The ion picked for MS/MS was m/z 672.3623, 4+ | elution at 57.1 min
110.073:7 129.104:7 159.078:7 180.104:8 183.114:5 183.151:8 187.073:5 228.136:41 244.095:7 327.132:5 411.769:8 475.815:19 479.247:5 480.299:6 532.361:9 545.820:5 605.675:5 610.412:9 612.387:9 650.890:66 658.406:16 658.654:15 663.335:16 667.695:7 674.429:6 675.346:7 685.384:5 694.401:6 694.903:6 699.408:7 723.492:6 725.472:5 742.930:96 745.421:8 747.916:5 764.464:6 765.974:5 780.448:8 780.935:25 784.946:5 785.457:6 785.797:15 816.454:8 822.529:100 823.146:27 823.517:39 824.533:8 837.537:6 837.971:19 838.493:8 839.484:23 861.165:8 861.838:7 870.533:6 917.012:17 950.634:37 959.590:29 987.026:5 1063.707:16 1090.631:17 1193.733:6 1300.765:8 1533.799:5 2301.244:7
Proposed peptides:
  QESTRVIQLM(ox)PSPIMHPLILNPR	90%
Formula: C118H200N34O33S2
Theoretical neutral mass: 2685.4458 Da
Taxon: Homo sapiens
Observed mass: 2685.420 Da
Residues the ladder does not order: Q1-L9, P13-I14, N21-R23
What each peak is:
110.073 7 imm(H)
129.104 7 ?
159.078 7 ?
180.104 8 ?
183.114 5 ?
183.151 8 ?
187.073 5 ?
228.136 41 int. LN
244.095 7 ?
327.132 5 b3-H2O
411.769 8 y7++
475.815 19 ?
479.247 5 int. PIMH
480.299 6 y8++
532.361 9 ?
545.820 5 y9++
605.675 5 ?
610.412 9 ?
612.387 9 y5
650.890 66 y11++
658.406 16 ?
658.654 15 ?
663.335 16 int. PSPIMH
667.695 7 ?
674.429 6 ?
675.346 7 ?
685.384 5 ?
694.401 6 y12++
694.903 6 y12++ M+1
699.408 7 ?
723.492 6 ?
725.472 5 y6
742.930 96 y13++
745.421 8 ?
747.916 5 ?
764.464 6 ?
765.974 5 ?
780.448 8 ?
780.935 25 ?
784.946 5 ?
785.457 6 ?
785.797 15 ?
816.454 8 y14++
822.529 100 y7
823.146 27 ?
823.517 39 ?
824.533 8 ?
837.537 6 ?
837.971 19 ?
838.493 8 ?
839.484 23 ?
861.165 8 ?
861.838 7 ?
870.533 6 ?
917.012 17 ?
950.634 37 ?
959.590 29 y8
987.026 5 ?
1063.707 16 ?
1090.631 17 y9
1193.733 6 ?
1300.765 8 y11
1533.799 5 ?
2301.244 7 b20

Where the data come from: The analysed material came from Homo sapiens. Proteins were cut into peptides with trypsin. The data were collected using HCD fragmentation.